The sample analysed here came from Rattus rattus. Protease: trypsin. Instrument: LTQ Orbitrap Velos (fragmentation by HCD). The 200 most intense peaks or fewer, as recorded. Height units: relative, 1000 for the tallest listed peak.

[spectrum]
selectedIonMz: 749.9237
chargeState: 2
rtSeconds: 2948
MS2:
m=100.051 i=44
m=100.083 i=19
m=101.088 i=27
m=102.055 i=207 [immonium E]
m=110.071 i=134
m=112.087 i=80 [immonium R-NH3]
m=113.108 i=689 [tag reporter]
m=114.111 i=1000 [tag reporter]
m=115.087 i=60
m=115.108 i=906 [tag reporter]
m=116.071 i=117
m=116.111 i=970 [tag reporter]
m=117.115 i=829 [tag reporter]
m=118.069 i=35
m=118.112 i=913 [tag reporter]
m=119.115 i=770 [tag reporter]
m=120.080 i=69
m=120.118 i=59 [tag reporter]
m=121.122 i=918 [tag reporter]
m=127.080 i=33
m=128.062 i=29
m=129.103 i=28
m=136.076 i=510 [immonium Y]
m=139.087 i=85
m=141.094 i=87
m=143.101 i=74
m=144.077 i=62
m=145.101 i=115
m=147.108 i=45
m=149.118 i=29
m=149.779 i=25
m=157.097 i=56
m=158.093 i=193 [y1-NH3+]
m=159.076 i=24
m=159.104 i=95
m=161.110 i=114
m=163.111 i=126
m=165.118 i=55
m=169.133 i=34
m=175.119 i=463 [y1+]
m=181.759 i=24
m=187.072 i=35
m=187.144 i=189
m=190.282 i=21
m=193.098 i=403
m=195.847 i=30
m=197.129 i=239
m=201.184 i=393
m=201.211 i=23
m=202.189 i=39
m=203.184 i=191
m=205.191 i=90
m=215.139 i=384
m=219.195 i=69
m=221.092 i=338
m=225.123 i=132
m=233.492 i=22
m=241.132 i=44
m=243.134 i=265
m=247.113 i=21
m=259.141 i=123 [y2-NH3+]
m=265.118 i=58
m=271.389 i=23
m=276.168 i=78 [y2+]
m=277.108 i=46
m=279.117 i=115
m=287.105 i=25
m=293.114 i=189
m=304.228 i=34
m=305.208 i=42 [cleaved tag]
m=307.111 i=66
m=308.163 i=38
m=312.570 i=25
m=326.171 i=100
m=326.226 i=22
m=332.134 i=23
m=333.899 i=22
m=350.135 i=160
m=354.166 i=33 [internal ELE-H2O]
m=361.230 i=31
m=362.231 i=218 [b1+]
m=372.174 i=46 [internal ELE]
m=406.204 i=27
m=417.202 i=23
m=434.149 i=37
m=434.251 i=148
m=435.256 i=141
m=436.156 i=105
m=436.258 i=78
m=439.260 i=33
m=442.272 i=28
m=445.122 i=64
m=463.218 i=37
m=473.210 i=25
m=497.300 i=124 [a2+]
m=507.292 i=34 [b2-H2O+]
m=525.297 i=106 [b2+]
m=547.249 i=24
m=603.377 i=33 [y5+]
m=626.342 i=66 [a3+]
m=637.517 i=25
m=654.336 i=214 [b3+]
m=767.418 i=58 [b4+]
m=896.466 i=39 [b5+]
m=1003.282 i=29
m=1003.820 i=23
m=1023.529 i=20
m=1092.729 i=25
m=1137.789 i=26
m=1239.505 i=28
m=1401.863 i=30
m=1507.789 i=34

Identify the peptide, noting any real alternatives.
(itraq8)-GYELEITITR [99%]

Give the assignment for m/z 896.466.
That's b5+ at m/z 896.466, in other words the first 5 residues (GYELE), charge 1+.

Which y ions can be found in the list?
y1, y2 and y5.